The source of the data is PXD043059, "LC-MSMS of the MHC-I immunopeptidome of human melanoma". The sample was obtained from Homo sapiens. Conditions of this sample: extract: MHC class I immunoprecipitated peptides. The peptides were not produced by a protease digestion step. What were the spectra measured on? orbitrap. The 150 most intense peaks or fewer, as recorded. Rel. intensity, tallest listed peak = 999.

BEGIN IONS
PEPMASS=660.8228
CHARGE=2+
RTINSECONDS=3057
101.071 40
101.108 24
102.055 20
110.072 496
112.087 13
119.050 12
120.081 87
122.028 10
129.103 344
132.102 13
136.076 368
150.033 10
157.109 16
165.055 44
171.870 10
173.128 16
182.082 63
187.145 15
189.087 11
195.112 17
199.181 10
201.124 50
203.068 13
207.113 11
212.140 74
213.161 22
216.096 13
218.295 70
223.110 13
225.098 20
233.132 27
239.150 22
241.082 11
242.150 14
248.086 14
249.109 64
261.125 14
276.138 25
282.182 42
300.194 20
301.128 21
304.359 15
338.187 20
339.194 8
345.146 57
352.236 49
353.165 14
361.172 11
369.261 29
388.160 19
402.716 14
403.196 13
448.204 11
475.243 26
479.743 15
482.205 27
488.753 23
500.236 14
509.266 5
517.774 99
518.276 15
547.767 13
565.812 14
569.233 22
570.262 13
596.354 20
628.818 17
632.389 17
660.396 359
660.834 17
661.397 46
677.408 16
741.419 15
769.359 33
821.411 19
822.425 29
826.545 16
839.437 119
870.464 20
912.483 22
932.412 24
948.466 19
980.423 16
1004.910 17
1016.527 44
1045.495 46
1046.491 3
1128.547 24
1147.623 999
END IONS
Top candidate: KM[+15.9949]IYSISHYY (confidence 99%)
Modifications: oxidation on M2
Calculated mass: 1319.6220 Da
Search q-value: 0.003
Measured neutral mass: 1319.631 Da
Identified fragments:
101.108 a1
110.072 immonium H
136.076 immonium Y
182.082 y1
212.140 b2-CH4SO
276.138 b2
345.146 y2
388.160 internal SHY
479.743 b8-H2O++
482.205 y3
488.753 b8++
569.233 y4
628.818 prec-CH4SO++
769.359 y6
821.411 b7-H2O
822.425 b7-NH3
839.437 b7
932.412 y7
1045.495 y8
1046.491 y8 13C
1128.547 y9-CH4SO